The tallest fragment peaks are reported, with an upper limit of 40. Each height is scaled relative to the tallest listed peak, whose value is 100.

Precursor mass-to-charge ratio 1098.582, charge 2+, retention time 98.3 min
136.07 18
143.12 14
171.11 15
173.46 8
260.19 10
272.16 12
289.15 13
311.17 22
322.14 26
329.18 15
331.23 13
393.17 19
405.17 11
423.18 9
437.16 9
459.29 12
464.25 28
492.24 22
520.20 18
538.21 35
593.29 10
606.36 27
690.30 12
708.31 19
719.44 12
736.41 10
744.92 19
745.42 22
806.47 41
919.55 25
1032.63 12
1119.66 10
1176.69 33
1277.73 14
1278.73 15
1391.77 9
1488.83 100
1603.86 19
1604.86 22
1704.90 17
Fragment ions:
260.19  y2
331.23  y3
459.29  y4
606.36  y5
719.44  y6
806.47  y7
919.55  y8
1032.63  y9
1119.66  y10
1176.69  y11
1277.73  y12
1391.77  y13
1488.83  y14
744.92  y14^2+
1603.86  y15
1704.90  y16
171.11  b2
272.16  b3
329.18  b4
492.24  b5
593.29  b6
708.31  b7
736.41  y14-17^2+
311.17  b4-18
690.30  b7-18
143.12  a2
464.25  a5
322.14  int(TGY)
423.18  int(TGYT)
437.16  int(GYTD)
136.07  immonium Y
745.42  y14^2+ M+1
1278.73  y12 M+1
1604.86  y15 M+1
Plausible peptides:
  AVTGYTDPNTGSIISLFQALK, 0.99
Formula: C99H158N24O32
Calculated mass: 2195.1474 Da
Explained intensity: 87%
Bonds covered: 18 of 20
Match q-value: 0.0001
Precursor neutral mass: 2195.149 Da

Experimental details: The sample is from Labeo rohita. Sample conditions: material: intestine tissue; treatment: vehicle (PBS injection); time: 48 hours post infection. The proteins were cleaved with trypsin. Peptides were fragmented with HCD and the spectra were recorded on Orbitrap Fusion.